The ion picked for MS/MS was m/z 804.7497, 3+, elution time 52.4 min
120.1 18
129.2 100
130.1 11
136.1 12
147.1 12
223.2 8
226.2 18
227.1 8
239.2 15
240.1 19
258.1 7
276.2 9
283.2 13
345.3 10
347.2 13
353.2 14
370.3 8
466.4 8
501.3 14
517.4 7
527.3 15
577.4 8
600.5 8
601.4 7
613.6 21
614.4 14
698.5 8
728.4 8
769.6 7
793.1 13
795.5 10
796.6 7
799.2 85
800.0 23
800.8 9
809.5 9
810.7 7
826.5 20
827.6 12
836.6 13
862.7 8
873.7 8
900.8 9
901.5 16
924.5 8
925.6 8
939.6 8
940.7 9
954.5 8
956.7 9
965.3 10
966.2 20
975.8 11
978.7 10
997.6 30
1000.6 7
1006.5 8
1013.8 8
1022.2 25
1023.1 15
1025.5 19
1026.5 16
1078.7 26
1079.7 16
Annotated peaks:
  147.1 y(1)+ +K
  276.2 y(2)+ +E
  347.2 y(3)+ +A
  517.4 y(5)+ +AV
  795.5 y(7)+ +YD
  924.5 y(8)+ +E
  1025.5 y(9)+ +T
  577.4 y(10)++ +K
  836.6 y(15)++
  1022.2 y(18)++ +LEE
  1078.7 y(19)++ +L
  370.3 b(3)+ +QKL
  954.5 b(8)+
  809.5 b(14)++
  258.1 y(2)-H2O+
  239.2 b(2)-H2O+
  240.1 b(2)-NH3+
  353.2 b(3)-NH3+
  466.4 b(4)-NH3+
  939.6 b(16)-H2O++
  129.2 b(2)++ or y(1)-H2O+
  799.2 parent-H2O+++
  120.1 imm F
  136.1 imm Y
  1026.5 y(9)+ 13C
Likeliest peptide: QKLLEENVSAFKTEYDAVAEK (confidence 0.99)
Calculated mass: 2411.2220 Da; Cleavages seen: 12 of 20; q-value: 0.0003; From protein: Structural maintenance of chromosomes protein 4 (SMC4, Q9NTJ3); Protein's organism: Homo sapiens; Measured neutral mass: 2411.227 Da; Order not fixed by the main ion series: Q1-K2, L4-E6, N7-V8, S9-F11, Y15-D16, A17-V18

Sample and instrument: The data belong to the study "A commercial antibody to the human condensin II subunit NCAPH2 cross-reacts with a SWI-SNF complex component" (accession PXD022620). The sample under study is from Homo sapiens. Digestion: trypsin. Fragmentation technique: HCD. Fragment m/z values are accurate only to about 0.5.